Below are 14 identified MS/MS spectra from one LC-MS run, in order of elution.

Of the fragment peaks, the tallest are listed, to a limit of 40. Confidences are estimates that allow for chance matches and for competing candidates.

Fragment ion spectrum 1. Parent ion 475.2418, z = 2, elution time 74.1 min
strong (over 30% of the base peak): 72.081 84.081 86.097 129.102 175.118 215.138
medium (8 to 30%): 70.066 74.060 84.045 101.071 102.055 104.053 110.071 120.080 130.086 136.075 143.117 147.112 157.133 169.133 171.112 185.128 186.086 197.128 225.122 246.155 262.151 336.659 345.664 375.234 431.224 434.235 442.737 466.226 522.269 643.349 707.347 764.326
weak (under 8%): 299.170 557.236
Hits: {"ELGQM(ox)ISR": "firm"}
Calculated mass: 948.4699 Da
Peak identities: 175.12: y1 +R; 262.15: y2 +S; 375.23: y3 +I; 522.27: y4 +M(ox); 707.35: y6 +GQ; 643.35: y6-CH4SO; 345.66: y6-NH3(2+); 225.12: b2-H2O; 557.24: b5-H2O; 102.06: a1; 215.14: a2; 143.12: LG-CO internal; 171.11: LG internal; 186.09: GQ internal; 299.17: LGQ internal; 84.05: imm E-H2O; 86.10: imm L/I; 101.07: imm Q; 104.05: imm M

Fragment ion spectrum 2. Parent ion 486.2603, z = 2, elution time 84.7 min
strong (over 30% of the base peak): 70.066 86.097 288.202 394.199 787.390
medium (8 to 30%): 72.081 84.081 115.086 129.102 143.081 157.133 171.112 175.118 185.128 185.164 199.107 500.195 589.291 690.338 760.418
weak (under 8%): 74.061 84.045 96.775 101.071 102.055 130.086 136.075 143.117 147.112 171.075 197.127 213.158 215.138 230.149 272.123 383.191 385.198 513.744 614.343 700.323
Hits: {"LAPTGEDLR": "firm"}
Calculated mass: 970.5084 Da
Peak identities: 175.12: y1 +R; 288.20: y2 +L; 589.29: y5 +GED; 690.34: y6 +T; 787.39: y7 +P; 394.20: y7(2+); 185.13: b2 +LA; 385.20: y7-H2O(2+); 157.13: a2; 171.11: PT-CO internal; 199.11: PT internal; 500.20: PTGED internal; 70.07: imm P; 74.06: imm T; 84.05: imm E-H2O; 86.10: imm L/I; 102.06: imm E

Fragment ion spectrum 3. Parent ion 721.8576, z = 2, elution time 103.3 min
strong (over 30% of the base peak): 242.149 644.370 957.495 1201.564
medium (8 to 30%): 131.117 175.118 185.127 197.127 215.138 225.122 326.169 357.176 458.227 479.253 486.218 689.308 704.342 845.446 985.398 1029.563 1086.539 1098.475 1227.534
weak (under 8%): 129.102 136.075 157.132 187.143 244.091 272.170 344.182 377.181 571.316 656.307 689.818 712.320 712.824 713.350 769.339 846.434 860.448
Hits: {"LQDEPSEPLSATR": "firm"}
Calculated mass: 1441.7049 Da
Peak identities: 175.12: y1 +R; 644.37: y6; 860.45: y8 +SE; 957.50: y9 +P; 479.25: y9(2+); 1086.54: y10 +E; 1201.56: y11 +D; 242.15: b2 +LQ; 357.18: b3 +D; 486.22: b4 +E; 656.31: y12-H2O(2+); 225.12: b2-NH3; 713.35: precursor-NH3(2+); 244.09: QD internal

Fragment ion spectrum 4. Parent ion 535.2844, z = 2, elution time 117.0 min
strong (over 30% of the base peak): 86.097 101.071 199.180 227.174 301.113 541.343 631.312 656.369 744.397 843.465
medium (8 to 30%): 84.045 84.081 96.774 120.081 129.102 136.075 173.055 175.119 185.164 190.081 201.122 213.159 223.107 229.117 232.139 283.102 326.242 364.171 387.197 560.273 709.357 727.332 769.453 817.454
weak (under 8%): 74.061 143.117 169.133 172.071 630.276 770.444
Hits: {"DGQLDPVIGR": "firm"}
Calculated mass: 1068.5564 Da
Peak identities: 175.12: y1 +R; 232.14: y2 +G; 541.34: y5 +PVI; 656.37: y6 +D; 769.45: y7 +L; 173.06: b2 +DG; 301.11: b3 +Q; 283.10: b3-H2O; 84.05: imm Q-NH3; 86.10: imm L/I; 101.07: imm Q
Probably co-isolated: LLVIAQEQR, 2+, precursor 535.32. Ions: 227.17: b2; 326.24: b3; 560.27: y4; 631.31: y5; 744.40: y6; 843.47: y7

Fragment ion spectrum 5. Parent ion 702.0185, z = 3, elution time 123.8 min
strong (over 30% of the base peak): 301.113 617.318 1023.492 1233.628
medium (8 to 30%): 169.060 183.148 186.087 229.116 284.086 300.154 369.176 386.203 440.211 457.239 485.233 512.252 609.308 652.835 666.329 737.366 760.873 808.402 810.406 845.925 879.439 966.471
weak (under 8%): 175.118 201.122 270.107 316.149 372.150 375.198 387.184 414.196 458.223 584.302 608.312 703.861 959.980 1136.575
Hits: {"GQDLAVDTAPIGSAAAGPHAER": "firm"}
Calculated mass: 2103.0345 Da
Peak identities: 175.12: y1 +R; 375.20: y3 +AE; 512.25: y4 +H; 609.31: y5 +P; 666.33: y6 +G; 737.37: y7 +A; 808.40: y8 +A; 879.44: y9 +A; 966.47: y10 +S; 1023.49: y11 +G; 1136.58: y12 +I; 1233.63: y13 +P; 617.32: y13(2+); 652.84: y14(2+) +A; 760.87: y16(2+) +DT; 810.41: y17(2+) +V; 845.93: y18(2+) +A; 959.98: y20(2+) +DL; 186.09: b2 +GQ; 301.11: b3 +D; 414.20: b4 +L; 485.23: b5 +A; 584.30: b6 +V; 608.31: y13-H2O(2+); 169.06: b2-NH3; 284.09: b3-NH3; 386.20: a4; 457.24: a5; 201.12: DL-CO internal; 229.12: DL internal; 300.15: DLA internal; 316.15: VDT internal; 387.18: AVDT internal

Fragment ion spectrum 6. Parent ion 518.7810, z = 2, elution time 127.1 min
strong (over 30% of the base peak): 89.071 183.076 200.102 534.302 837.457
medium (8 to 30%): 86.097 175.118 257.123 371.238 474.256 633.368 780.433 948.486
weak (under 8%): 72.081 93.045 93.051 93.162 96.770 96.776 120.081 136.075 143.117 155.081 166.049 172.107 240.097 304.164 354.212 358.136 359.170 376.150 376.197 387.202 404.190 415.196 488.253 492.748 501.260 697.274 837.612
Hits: {"AQGFVYPVR": "firm"}
Calculated mass: 1035.5502 Da
Peak identities: 175.12: y1 +R; 371.24: y3 +PV; 534.30: y4 +Y; 633.37: y5 +V; 780.43: y6 +F; 837.46: y7 +G; 200.10: b2 +AQ; 257.12: b3 +G; 404.19: b4 +F; 354.21: y3-NH3; 948.49: y8-NH3; 183.08: b2-NH3; 240.10: b3-NH3; 172.11: a2; 376.20: a4; 304.16: GFV internal; 72.08: imm V; 120.08: imm F; 136.08: imm Y

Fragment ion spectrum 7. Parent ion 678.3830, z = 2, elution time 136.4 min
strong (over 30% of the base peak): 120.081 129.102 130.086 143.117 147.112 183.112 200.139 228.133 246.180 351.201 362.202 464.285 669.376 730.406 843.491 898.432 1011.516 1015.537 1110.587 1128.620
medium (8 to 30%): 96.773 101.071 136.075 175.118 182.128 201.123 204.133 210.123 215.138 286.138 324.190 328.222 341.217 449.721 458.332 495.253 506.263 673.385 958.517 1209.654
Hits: {"RAQNELADLVVK": "good"}
Calculated mass: 1354.7569 Da
Peak identities: 147.11: y1 +K; 246.18: y2 +V; 458.33: y4 +LV; 1128.62: y10; 898.43: b8; 449.72: b8(2+); 1011.52: b9 +L; 506.26: b9(2+); 1110.59: b10 +V; 1209.65: b11 +V; 129.10: y1-H2O; 130.09: y1-NH3; 328.22: y3-NH3; 669.38: precursor-H2O(2+); 101.07: imm Q

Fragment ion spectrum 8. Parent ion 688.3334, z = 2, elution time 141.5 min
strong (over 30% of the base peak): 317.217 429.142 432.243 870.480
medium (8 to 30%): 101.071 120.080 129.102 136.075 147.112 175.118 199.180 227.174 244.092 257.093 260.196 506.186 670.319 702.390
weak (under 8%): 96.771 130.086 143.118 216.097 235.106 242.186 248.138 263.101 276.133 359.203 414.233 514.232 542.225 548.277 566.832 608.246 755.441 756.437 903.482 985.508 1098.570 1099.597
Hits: {"FDQDPAPFVSRP": "good"}
Calculated mass: 1374.6568 Da
Peak identities: 359.20: y3 +SRP; 702.39: y6 +PFV; 870.48: y8 +PA; 985.51: y9 +D; 263.10: b2 +FD; 506.19: b4 +QD; 548.28: y10-H2O(2+); 235.11: a2; 101.07: imm Q; 120.08: imm F

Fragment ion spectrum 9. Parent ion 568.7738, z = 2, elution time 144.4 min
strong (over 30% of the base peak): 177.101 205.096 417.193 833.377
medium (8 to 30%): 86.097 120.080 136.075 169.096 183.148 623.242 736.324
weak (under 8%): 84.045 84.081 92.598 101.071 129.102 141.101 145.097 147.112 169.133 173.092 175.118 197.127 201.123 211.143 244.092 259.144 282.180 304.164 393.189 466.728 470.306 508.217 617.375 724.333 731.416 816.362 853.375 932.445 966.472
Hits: {"GFVPIDDSMR": "firm"}
Calculated mass: 1135.5332 Da
Peak identities: 175.12: y1 +R; 393.19: y3 +SM; 508.22: y4 +D; 623.24: y5 +D; 736.32: y6 +I; 833.38: y7 +P; 417.19: y7(2+); 932.45: y8 +V; 466.73: y8(2+); 205.10: b2 +GF; 304.16: b3 +V; 177.10: a2; 169.13: VP-CO internal; 183.15: PI-CO internal; 197.13: VP internal; 211.14: PI internal; 86.10: imm L/I; 120.08: imm F

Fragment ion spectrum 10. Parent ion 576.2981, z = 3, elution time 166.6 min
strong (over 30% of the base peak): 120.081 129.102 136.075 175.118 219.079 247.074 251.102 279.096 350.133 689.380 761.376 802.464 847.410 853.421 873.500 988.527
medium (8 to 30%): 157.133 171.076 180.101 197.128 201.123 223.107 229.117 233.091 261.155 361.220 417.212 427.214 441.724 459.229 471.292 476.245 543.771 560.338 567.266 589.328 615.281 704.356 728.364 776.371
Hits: {"LQHVLM(ox)DLGDLDSVR": "firm"}
Calculated mass: 1725.8720 Da
Peak identities: 175.12: y1 +R; 361.22: y3 +SV; 476.25: y4 +D; 589.33: y5 +L; 704.36: y6 +D; 761.38: y7 +G; 853.42: b7; 427.21: b7(2+)

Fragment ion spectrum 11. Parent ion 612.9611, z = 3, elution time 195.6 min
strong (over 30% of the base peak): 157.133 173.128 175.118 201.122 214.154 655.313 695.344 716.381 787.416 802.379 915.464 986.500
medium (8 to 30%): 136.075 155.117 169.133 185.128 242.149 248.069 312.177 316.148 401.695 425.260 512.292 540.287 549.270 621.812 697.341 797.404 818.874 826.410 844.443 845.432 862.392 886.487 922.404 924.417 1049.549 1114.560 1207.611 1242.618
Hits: {"LSSC(cam)FGAQALFDDLHR": "firm"}
Calculated mass: 1835.8625 Da
Peak identities: 175.12: y1 +R; 312.18: y2 +H; 425.26: y3 +L; 540.29: y4 +D; 655.31: y5 +D; 802.38: y6 +F; 401.70: y6(2+); 915.46: y7 +L; 986.50: y8 +A; 1114.56: y9 +Q; 1242.62: y11 +GA; 621.81: y11(2+); 695.34: y12(2+) +F; 818.87: y14(2+) +SC(cam); 862.39: y15(2+) +S; 201.12: b2 +LS; 922.40: b9; 549.27: y9-NH3(2+); 173.13: a2; 157.13: AL-CO internal; 185.13: AL internal; 248.07: SC(cam) internal

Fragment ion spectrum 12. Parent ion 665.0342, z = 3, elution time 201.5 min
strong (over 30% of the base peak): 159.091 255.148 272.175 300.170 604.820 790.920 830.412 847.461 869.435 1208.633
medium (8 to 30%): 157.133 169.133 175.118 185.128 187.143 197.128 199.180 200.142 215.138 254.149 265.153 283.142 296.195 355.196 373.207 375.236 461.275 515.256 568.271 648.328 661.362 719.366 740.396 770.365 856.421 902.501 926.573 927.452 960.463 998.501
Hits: {"WLLTGTLPLAAHASADSLR": "firm"}
Calculated mass: 1992.0793 Da
Peak identities: 175.12: y1 +R; 375.24: y3 +SL; 648.33: y6 +SAD; 719.37: y7 +A; 856.42: y8 +H; 927.45: y9 +A; 998.50: y10 +A; 1208.63: y12 +PL; 604.82: y12(2+); 661.36: y13(2+) +L; 740.40: y15(2+) +GT; 790.92: y16(2+) +T; 847.46: y17(2+) +L; 300.17: b2 +WL; 272.18: a2; 157.13: LA-CO internal; 185.13: LA internal; 187.14: LT-CO internal; 197.13: LT-H2O internal; 215.14: LT internal; 373.21: LTGT internal; 159.09: imm W

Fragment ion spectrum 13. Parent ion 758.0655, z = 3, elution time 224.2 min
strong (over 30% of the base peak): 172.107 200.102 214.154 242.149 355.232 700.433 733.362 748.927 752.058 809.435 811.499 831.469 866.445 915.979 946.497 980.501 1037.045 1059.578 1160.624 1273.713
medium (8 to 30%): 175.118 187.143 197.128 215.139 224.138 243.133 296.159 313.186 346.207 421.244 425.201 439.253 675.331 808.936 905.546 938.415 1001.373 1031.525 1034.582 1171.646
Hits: {"QALEVDSSSALHEALGLYAGLK": "good"}
Calculated mass: 2271.1747 Da
Peak identities: 905.55: y9; 1034.58: y10 +E; 1171.65: y11 +H; 808.94: y16(2+); 866.45: y17(2+) +D; 915.98: y18(2+) +V; 980.50: y19(2+) +E; 1037.05: y20(2+) +L; 200.10: b2 +QA; 313.19: b3 +L; 296.16: b3-NH3; 425.20: b4-NH3; 172.11: a2; 752.06: precursor-H2O(3+); 242.15: ALG internal; 355.23: ALGL internal; 809.44: y16(2+)+i

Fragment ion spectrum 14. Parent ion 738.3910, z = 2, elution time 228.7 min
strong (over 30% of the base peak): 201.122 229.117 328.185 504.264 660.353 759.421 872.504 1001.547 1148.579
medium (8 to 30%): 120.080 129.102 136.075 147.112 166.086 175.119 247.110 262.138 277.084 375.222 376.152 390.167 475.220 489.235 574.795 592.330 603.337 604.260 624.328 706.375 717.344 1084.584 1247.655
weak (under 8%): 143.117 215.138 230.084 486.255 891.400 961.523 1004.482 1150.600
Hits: {"DLVM(ox)ELVGVELDK": "good"}
Calculated mass: 1474.7589 Da
Peak identities: 147.11: y1 +K; 262.14: y2 +D; 375.22: y3 +L; 504.26: y4 +E; 603.34: y5 +V; 660.35: y6 +G; 759.42: y7 +V; 872.50: y8 +L; 1001.55: y9 +E; 1148.58: y10 +M(ox); 574.80: y10(2+); 1247.66: y11 +V; 624.33: y11(2+); 229.12: b2 +DL; 328.19: b3 +V; 475.22: b4 +M(ox); 604.26: b5 +E; 717.34: b6 +L; 129.10: y1-H2O; 486.26: y4-H2O; 1084.58: y10-CH4SO; 592.33: y11-CH4SO(2+); 201.12: a2; 247.11: VM(ox) internal; 277.08: M(ox)E internal; 376.15: VM(ox)E internal; 390.17: M(ox)EL internal; 489.24: LVM(ox)E internal

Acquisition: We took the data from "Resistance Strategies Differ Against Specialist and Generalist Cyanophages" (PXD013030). The protease used was trypsin. MS/MS on Q Exactive, fragmentation by HCD.